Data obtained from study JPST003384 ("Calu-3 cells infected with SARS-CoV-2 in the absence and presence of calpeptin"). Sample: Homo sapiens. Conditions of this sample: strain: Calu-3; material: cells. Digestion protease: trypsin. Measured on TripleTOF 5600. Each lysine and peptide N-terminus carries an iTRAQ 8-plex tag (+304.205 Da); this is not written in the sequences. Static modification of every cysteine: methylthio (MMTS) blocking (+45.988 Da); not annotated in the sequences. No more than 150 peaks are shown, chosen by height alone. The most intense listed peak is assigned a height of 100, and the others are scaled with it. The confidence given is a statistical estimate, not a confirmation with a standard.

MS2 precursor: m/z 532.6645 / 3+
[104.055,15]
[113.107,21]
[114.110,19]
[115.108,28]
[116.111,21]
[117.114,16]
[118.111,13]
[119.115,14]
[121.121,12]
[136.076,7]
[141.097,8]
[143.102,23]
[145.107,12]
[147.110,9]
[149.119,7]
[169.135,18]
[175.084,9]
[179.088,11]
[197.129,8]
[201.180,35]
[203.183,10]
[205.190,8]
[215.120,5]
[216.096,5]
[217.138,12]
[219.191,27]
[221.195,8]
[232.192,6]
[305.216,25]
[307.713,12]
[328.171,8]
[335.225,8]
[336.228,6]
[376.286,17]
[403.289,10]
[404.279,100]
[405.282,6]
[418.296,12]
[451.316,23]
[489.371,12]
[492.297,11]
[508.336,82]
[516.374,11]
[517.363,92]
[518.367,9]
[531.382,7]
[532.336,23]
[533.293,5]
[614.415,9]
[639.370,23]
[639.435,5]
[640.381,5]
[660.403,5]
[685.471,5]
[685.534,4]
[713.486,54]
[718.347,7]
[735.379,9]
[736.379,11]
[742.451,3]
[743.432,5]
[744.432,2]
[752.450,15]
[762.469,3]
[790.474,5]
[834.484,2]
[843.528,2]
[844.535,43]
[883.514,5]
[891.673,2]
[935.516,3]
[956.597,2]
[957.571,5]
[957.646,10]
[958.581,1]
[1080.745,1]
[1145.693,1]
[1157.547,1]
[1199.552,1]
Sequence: VIPVMLMGK
Assignment confidence: confident, 99%
Elemental formula: C59[13C]14H130N16[15N]2O16S2
Precursor mass error: -3.0 ppm
Bonds covered: 8 of 8
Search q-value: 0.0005
From protein: Adenosine 3'-phospho 5'-phosphosulfate transporter 1 (SLC35B2, Q8TB61)
Organism: Homo sapiens
Marked peaks: 104.055 [imm M], 113.107 [reporter], 114.110 [reporter], 115.108 [reporter], 116.111 [reporter], 117.114 [reporter], 118.111 [reporter], 119.115 [reporter], 121.121 [reporter], 169.135 [int PV-CO], 197.129 [int PV], 376.286 [a1], 404.279 [b1], 405.282 [b1 M+1], 451.316 [y1], 489.371 [a2], 508.336 [y2], 517.363 [b2], 518.367 [b2 M+1], 614.415 [b3], 639.370 [y3], 713.486 [b4], 752.450 [y4], 844.535 [b5], 883.514 [y5], 1145.693 [b8]